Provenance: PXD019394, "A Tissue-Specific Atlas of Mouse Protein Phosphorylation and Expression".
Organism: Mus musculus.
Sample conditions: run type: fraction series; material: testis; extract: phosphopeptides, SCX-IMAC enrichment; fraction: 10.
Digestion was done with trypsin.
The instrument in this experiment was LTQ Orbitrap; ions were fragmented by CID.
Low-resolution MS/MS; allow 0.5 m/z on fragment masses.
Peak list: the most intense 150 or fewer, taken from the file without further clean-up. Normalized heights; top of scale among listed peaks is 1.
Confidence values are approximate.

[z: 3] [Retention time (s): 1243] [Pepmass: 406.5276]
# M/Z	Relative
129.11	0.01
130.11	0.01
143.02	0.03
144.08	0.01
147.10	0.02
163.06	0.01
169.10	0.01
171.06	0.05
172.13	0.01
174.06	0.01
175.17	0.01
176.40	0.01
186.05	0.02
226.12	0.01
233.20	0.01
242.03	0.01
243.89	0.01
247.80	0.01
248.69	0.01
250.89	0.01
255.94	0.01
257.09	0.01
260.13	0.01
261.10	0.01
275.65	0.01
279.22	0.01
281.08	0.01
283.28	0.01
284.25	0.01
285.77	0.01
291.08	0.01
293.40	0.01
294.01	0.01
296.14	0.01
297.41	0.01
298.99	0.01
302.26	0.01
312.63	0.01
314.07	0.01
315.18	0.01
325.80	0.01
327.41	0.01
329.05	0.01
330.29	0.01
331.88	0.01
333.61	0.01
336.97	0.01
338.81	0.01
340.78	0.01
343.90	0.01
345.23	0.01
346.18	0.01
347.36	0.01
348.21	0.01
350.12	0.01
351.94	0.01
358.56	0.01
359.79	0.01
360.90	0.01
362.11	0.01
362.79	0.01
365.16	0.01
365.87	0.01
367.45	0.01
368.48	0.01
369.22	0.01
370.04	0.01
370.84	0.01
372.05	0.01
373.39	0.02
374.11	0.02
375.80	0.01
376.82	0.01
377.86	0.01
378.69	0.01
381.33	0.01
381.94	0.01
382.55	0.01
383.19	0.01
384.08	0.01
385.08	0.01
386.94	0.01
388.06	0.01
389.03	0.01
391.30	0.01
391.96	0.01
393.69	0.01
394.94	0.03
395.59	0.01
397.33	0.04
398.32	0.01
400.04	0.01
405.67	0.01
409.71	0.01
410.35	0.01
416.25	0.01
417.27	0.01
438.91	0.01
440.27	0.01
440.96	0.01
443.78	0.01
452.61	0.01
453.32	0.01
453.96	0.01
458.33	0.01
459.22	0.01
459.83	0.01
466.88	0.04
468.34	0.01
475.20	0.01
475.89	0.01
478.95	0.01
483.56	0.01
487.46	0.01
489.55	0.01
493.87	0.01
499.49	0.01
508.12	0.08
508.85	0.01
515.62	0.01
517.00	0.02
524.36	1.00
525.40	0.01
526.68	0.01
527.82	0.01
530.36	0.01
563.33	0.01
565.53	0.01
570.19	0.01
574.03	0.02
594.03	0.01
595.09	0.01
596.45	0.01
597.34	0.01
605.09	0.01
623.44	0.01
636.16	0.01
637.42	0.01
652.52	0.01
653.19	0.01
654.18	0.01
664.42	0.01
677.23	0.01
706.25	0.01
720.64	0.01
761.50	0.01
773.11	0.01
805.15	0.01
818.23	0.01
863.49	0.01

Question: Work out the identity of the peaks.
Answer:
* 147.10 = y1
* 466.88 = y8^2
* 524.36 = y9^2
* 574.03 = y10^2
* 171.06 = b2
* 143.02 = a2

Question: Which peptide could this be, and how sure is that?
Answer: AVDNPPRGS[+79.9663]PK (0.99)

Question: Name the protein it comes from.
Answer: RNA polymerase II-associated protein 3 (Rpap3, Q9D706), residues 421 to 431.

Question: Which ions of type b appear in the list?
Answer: b2.